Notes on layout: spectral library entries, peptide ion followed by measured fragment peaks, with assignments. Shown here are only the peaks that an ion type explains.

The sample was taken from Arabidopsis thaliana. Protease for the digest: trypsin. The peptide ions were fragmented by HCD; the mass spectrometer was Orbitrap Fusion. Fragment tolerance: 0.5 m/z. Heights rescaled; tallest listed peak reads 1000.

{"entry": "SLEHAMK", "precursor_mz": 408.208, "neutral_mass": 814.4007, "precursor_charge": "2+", "msms": [[201.12, 449, "b2"], [243.71, 194, "y4^2"], [278.13, 234, "y2"], [349.28, 597, "y3"], [350.09, 130, "y3 M+1"], [364.75, 259, "y6^2"], [467.30, 171, "b4"], [469.22, 197, "y4-NH3"], [486.26, 354, "y4"], [520.29, 155, "b5-H2O"], [538.17, 365, "b5"], [539.34, 116, "b5 M+1"], [615.27, 1000, "y5"], [728.31, 132, "y6"]]}
Probability: 99%

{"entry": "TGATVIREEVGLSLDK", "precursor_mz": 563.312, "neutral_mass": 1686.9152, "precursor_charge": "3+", "msms": [[212.18, 83, "b3-H2O"], [230.08, 186, "b3"], [262.11, 257, "y2"], [313.12, 60, "b4-H2O"], [375.31, 76, "y3"], [462.28, 244, "y4"], [463.16, 66, "y4 M+1"], [470.35, 127, "b9-H2O^2"], [573.29, 63, "y10^2"], [630.15, 656, "y11^2"], [632.33, 165, "y6"], [633.39, 70, "y6 M+1"], [679.34, 344, "y12^2"], [729.88, 641, "y13^2"], [765.69, 1000, "y14^2"], [784.94, 95, "y15-H2O^2"], [794.43, 687, "y15^2"]]}
Probability: 99%

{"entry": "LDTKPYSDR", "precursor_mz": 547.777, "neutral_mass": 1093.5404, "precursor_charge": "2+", "msms": [[201.13, 38, "a2"], [229.12, 97, "b2"], [230.13, 177, "b4^2"], [330.09, 29, "b3"], [377.21, 26, "y3"], [433.94, 126, "y7^2"], [440.36, 68, "b4-H2O"], [620.32, 37, "y5-NH3"], [637.37, 1000, "y5"], [638.44, 392, "y5 M+1"], [765.40, 61, "y6"], [866.37, 86, "y7"], [867.40, 39, "y7 M+1"], [981.60, 42, "y8"]]}
Probability: 99%

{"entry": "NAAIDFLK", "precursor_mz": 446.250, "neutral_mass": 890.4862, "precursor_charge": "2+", "msms": [[229.14, 130, "a3"], [240.02, 145, "b3-NH3"], [257.04, 239, "b3"], [260.15, 508, "y2"], [389.29, 148, "y3-H2O or y7^2"], [407.33, 567, "y3"], [504.34, 155, "y4-H2O"], [505.27, 195, "y4-NH3"], [522.34, 875, "y4"], [635.37, 892, "y5"], [636.34, 370, "y5 M+1"], [706.44, 1000, "y6"], [707.51, 421, "y6 M+1"], [777.49, 227, "y7"]]}
Probability: 99%